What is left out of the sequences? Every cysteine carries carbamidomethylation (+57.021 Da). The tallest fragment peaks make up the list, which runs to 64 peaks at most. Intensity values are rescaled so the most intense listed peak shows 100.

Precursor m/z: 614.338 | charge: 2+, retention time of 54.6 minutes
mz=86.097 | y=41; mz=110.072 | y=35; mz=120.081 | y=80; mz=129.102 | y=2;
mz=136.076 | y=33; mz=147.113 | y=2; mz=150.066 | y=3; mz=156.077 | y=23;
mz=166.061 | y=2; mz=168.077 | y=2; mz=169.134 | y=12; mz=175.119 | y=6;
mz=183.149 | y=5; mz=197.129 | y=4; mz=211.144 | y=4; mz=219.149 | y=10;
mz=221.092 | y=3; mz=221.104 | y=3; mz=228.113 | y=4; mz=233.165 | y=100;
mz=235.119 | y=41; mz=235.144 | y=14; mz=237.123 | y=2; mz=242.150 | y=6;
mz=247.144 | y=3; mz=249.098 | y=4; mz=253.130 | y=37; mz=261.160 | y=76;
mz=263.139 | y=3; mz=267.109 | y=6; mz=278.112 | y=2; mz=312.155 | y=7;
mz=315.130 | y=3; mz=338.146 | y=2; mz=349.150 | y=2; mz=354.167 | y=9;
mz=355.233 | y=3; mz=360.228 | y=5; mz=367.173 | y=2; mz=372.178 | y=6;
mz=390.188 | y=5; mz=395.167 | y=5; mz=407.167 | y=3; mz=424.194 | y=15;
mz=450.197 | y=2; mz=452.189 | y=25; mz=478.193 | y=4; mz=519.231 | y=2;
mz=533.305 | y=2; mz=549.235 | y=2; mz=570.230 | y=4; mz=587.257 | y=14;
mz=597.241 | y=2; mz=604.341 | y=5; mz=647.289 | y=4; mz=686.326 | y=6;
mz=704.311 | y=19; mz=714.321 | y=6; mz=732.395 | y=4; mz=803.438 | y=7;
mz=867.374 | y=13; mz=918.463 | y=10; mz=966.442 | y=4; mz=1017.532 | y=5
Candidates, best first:
1. LPVDAQATSAVR 0.90
Modified residues: none | Explained intensity: 11% | Backbone bonds with an ion: 7 of 11 | Neutral mass: 1226.661 Da
Annotation:
mz=86.097 | y=41 | annotation=immonium L/I; mz=110.072 | y=35 | annotation=?; mz=120.081 | y=80 | annotation=?; mz=129.102 | y=2 | annotation=?;
mz=136.076 | y=33 | annotation=?; mz=147.113 | y=2 | annotation=?; mz=150.066 | y=3 | annotation=?; mz=156.077 | y=23 | annotation=?;
mz=166.061 | y=2 | annotation=?; mz=168.077 | y=2 | annotation=?; mz=169.134 | y=12 | annotation=?; mz=175.119 | y=6 | annotation=y1;
mz=183.149 | y=5 | annotation=a2; mz=197.129 | y=4 | annotation=?; mz=211.144 | y=4 | annotation=b2; mz=219.149 | y=10 | annotation=?;
mz=221.092 | y=3 | annotation=?; mz=221.104 | y=3 | annotation=?; mz=228.113 | y=4 | annotation=?; mz=233.165 | y=100 | annotation=?;
mz=235.119 | y=41 | annotation=?; mz=235.144 | y=14 | annotation=?; mz=237.123 | y=2 | annotation=?; mz=242.150 | y=6 | annotation=?;
mz=247.144 | y=3 | annotation=?; mz=249.098 | y=4 | annotation=?; mz=253.130 | y=37 | annotation=?; mz=261.160 | y=76 | annotation=?;
mz=263.139 | y=3 | annotation=?; mz=267.109 | y=6 | annotation=?; mz=278.112 | y=2 | annotation=?; mz=312.155 | y=7 | annotation=?;
mz=315.130 | y=3 | annotation=?; mz=338.146 | y=2 | annotation=?; mz=349.150 | y=2 | annotation=?; mz=354.167 | y=9 | annotation=?;
mz=355.233 | y=3 | annotation=?; mz=360.228 | y=5 | annotation=?; mz=367.173 | y=2 | annotation=?; mz=372.178 | y=6 | annotation=?;
mz=390.188 | y=5 | annotation=?; mz=395.167 | y=5 | annotation=?; mz=407.167 | y=3 | annotation=?; mz=424.194 | y=15 | annotation=?;
mz=450.197 | y=2 | annotation=?; mz=452.189 | y=25 | annotation=?; mz=478.193 | y=4 | annotation=?; mz=519.231 | y=2 | annotation=?;
mz=533.305 | y=2 | annotation=y5; mz=549.235 | y=2 | annotation=?; mz=570.230 | y=4 | annotation=?; mz=587.257 | y=14 | annotation=?;
mz=597.241 | y=2 | annotation=?; mz=604.341 | y=5 | annotation=y6; mz=647.289 | y=4 | annotation=?; mz=686.326 | y=6 | annotation=?;
mz=704.311 | y=19 | annotation=?; mz=714.321 | y=6 | annotation=?; mz=732.395 | y=4 | annotation=y7; mz=803.438 | y=7 | annotation=y8;
mz=867.374 | y=13 | annotation=?; mz=918.463 | y=10 | annotation=y9; mz=966.442 | y=4 | annotation=?; mz=1017.532 | y=5 | annotation=y10

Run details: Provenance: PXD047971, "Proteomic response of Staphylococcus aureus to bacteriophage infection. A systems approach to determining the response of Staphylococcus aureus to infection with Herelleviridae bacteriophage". The sample was sourced from Staphylococcus aureus. The sample: strain: SA191REV (sequence type 239); material: cells; medium: LB. Digestion: trypsin. Data were collected on Q Exactive HF.